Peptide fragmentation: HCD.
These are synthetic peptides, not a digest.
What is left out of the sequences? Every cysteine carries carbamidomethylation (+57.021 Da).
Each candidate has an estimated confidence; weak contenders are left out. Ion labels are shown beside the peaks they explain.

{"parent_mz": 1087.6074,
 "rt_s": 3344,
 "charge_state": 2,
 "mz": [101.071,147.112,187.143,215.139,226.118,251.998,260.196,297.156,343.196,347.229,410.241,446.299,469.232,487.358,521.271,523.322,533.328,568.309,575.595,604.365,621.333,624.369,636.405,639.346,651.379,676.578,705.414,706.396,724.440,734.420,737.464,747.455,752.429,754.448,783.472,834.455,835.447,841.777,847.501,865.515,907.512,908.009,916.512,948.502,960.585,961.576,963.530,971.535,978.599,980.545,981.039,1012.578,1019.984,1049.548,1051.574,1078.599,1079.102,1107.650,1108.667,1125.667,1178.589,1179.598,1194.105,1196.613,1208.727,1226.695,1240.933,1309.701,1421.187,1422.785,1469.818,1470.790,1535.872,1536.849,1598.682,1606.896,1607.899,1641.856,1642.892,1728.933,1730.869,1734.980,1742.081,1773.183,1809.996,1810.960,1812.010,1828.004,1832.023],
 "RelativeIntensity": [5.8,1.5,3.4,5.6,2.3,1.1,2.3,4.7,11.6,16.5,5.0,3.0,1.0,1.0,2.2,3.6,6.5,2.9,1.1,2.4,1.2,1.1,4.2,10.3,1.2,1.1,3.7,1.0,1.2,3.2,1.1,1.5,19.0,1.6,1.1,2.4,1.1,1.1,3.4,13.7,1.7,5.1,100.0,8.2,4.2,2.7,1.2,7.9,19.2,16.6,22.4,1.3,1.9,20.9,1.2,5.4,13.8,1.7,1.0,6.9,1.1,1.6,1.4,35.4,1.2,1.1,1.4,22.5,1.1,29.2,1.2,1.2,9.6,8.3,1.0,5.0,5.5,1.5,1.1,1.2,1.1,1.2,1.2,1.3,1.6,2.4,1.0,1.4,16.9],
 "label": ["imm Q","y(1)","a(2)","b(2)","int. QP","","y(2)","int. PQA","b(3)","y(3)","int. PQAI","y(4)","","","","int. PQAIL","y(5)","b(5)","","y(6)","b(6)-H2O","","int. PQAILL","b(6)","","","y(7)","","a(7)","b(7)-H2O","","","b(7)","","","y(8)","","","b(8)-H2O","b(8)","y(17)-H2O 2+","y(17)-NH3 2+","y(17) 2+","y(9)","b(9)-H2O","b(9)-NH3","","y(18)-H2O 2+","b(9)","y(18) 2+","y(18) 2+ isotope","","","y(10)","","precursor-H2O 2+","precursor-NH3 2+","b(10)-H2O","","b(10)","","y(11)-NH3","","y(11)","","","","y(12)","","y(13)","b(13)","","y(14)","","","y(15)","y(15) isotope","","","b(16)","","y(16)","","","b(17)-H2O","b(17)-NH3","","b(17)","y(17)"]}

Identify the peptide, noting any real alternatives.
- TLQPQAILLFTNETASVSLK [very high, 99%]